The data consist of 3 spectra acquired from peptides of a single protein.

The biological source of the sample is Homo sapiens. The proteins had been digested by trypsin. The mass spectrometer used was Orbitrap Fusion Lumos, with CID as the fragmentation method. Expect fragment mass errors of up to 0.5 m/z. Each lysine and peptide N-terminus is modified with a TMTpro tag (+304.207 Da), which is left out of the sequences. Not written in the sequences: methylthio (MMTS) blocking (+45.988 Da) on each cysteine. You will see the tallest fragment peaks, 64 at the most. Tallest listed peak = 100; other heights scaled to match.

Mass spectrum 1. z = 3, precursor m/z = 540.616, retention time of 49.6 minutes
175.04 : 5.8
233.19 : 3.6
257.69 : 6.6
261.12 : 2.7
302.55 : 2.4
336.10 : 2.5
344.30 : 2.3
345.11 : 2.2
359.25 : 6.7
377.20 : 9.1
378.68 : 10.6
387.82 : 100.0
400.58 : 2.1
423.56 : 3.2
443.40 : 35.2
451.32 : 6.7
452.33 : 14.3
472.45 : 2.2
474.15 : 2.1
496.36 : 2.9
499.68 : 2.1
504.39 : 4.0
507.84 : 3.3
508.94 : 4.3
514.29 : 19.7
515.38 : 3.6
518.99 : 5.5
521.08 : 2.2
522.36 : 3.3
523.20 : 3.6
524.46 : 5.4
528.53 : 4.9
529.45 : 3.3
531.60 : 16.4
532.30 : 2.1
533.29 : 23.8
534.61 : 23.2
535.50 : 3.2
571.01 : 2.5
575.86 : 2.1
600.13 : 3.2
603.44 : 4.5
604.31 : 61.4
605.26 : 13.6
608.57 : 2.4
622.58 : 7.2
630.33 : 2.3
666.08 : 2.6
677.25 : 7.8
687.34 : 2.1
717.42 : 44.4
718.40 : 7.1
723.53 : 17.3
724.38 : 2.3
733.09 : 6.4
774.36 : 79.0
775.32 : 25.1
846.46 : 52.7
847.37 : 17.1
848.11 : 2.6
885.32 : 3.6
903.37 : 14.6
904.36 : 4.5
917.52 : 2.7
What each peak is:
ion	m/z
y1 +R	175.04
y3 +SD	377.20
y4 +H	514.29
y5 +Y	677.25
y6 +P	774.36
y6++	387.82
y7 +E	903.37
y7++	452.33
b2 +LD	533.29
b3 +A	604.31
b4 +I	717.42
b5 +E	846.46
b10++	723.53
y6-H2O++	378.68
y7-H2O++	443.40
precursor-H2O+++	534.61
b3 M+1	605.26
b4 M+1	718.40
y6 M+1	775.32
b5 M+1	847.37
y7 M+1	904.36
Possible sequences: {"LDAIEPYHSDR": "99%"}

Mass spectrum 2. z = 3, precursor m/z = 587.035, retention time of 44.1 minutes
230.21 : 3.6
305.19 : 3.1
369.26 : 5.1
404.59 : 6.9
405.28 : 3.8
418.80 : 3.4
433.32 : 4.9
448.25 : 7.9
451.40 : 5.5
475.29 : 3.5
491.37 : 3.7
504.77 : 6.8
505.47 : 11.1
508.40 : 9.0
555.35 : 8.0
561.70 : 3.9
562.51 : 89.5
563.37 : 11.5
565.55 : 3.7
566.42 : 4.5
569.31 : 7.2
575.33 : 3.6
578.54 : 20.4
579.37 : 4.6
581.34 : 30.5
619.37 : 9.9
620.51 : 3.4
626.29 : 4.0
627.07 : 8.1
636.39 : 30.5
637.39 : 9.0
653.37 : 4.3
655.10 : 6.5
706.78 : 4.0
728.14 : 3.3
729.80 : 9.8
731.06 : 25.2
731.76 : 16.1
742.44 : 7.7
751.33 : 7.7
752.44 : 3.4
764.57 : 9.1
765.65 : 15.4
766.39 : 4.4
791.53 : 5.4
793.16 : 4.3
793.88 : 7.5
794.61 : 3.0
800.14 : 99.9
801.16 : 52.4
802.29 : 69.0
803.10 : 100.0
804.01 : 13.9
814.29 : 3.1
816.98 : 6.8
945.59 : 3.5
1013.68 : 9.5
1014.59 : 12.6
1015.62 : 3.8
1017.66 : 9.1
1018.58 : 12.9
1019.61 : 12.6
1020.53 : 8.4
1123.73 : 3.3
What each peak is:
ion	m/z
y1 +K	451.40
y2 +G	508.40
y3 +Q	636.39
y4 +D	751.33
b3++ +KAS	448.25
b4++ +L	504.77
b5 +D	1123.73
b5++	562.51
b6++ +Q	626.29
b7++ +G	655.10
y2-NH3	491.37
y3-NH3	619.37
b2-NH3	791.53
precursor-H2O+++	581.34
y3-NH3 M+1	620.51
y3 M+1	637.39
y4 M+1	752.44
Possible sequences: {"KASLDQGK": "99%"}

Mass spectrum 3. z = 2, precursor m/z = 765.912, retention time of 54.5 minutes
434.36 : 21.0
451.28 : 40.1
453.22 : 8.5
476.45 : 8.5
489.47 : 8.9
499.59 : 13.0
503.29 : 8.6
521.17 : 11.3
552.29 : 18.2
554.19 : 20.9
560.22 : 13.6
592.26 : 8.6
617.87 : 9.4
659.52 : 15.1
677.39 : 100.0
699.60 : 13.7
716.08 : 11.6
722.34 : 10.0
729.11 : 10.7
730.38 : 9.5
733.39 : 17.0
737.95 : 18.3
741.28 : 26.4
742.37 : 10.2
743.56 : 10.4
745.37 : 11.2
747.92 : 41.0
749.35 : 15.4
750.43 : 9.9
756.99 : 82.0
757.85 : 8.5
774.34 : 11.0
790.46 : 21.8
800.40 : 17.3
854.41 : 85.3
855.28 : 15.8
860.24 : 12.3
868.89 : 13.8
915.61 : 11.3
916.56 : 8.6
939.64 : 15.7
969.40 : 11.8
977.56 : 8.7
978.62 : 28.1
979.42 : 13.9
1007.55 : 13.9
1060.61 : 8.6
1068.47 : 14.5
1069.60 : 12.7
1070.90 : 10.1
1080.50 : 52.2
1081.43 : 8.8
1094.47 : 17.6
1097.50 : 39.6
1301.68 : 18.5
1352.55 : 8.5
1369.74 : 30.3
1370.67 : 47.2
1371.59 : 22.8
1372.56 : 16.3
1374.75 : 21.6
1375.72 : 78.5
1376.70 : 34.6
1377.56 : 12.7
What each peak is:
ion	m/z
y1 +K	451.28
y3 +PE	677.39
y4 +L	790.46
y7 +SAC	1097.50
b2 +ES	521.17
b3 +A	592.26
b4 +C	741.28
b5 +L	854.41
b7 +PE	1080.50
b2-H2O	503.29
b1 or y1-NH3	434.36
precursor-H2O++	756.99
b4 M+1	742.37
b5 M+1	855.28
b7 M+1	1081.43
Possible sequences: {"ESACLPEK": "99%"}

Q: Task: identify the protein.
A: Ankyrin repeat domain-containing protein 11 (ANKRD11, Q6UB99).